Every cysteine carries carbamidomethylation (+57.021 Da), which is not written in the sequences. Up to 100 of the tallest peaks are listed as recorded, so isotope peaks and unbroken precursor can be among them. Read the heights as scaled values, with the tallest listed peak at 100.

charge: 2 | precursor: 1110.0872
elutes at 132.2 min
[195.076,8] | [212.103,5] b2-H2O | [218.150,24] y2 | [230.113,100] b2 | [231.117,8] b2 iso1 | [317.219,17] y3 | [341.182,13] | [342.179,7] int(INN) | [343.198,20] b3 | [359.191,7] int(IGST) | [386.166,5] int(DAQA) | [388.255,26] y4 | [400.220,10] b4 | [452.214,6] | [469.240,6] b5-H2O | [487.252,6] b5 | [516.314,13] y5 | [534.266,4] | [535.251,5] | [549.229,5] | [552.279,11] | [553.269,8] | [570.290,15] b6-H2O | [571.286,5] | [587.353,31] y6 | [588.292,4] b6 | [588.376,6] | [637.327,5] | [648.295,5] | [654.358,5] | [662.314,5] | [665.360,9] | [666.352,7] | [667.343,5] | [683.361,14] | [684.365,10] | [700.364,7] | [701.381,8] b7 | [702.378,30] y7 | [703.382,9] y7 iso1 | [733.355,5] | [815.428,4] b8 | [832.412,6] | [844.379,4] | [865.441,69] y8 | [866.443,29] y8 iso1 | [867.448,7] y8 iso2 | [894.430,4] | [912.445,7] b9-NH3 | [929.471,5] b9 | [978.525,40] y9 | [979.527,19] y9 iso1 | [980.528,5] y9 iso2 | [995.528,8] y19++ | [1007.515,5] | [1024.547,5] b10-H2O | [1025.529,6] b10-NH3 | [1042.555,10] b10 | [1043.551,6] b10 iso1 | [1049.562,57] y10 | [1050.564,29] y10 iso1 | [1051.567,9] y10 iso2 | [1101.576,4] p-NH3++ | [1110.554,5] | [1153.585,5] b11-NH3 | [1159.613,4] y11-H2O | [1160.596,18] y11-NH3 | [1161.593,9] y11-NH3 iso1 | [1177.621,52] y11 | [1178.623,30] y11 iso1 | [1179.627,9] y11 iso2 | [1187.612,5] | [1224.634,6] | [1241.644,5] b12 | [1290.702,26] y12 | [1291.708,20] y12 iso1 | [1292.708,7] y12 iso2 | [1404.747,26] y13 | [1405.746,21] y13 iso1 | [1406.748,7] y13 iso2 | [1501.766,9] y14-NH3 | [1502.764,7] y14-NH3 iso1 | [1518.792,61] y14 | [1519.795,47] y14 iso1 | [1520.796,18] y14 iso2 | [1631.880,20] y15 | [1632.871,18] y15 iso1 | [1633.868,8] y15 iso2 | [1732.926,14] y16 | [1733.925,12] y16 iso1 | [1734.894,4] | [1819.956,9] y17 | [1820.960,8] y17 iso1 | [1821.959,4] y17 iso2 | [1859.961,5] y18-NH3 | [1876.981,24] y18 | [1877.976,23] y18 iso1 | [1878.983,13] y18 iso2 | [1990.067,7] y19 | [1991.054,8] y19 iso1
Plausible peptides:
* TQIGSTINNLQAIYDAQAVAK (0.99)
Mods: none
Elemental formula: C96H159N27O33
Mass error: +0.2 ppm
Intensity explained: 87%
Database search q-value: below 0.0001
From protein: Flagellin (flaA, O67803)
Position in protein: 447-467
Taxon: Aquifex aeolicus
Neutral mass: 2218.160 Da

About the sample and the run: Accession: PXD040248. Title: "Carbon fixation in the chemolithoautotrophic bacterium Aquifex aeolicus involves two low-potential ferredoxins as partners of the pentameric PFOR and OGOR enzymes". Species: Aquifex aeolicus. Conditions of this sample: strain: VF5; material: cells; medium: SME mineral medium with thiosulfate under H2/CO2; time: late exponential phase; extract: total protein extract (5% SDS), S-Trap digestion. Proteolysis: trypsin. Instrument: Q Exactive; fragmentation: HCD.